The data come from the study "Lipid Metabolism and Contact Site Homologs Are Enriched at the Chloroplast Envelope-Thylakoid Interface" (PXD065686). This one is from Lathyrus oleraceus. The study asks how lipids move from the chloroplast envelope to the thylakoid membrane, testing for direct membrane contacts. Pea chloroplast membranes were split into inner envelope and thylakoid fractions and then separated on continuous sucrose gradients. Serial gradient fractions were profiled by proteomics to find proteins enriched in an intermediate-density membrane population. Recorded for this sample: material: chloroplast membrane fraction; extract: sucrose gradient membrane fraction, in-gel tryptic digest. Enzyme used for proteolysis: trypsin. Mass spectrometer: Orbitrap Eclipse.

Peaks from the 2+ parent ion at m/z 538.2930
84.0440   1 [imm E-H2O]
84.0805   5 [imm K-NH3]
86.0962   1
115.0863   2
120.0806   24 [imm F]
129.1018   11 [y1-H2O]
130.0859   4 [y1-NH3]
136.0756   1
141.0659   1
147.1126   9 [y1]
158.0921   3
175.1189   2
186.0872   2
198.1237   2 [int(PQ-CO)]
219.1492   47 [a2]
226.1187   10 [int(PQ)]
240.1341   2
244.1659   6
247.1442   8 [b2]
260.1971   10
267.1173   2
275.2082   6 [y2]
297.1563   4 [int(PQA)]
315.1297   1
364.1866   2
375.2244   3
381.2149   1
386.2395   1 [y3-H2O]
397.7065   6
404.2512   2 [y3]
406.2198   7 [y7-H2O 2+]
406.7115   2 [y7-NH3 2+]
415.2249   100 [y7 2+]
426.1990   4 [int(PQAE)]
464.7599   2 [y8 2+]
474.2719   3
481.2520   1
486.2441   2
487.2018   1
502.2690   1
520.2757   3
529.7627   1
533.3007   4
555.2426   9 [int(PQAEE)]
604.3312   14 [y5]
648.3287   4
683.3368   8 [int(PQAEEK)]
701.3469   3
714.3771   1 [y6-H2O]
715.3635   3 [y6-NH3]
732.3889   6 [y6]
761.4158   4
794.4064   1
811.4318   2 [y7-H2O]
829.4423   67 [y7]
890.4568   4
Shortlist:
1. FVPQAEEKK: very high, 99%
Chemical formula: C49H78N12O15 | Calculated mass: 1074.5710 Da | Backbone bonds with an ion: 7 of 8 | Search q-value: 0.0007 | Protein's organism: Pisum sativum | Neutral mass: 1074.571 Da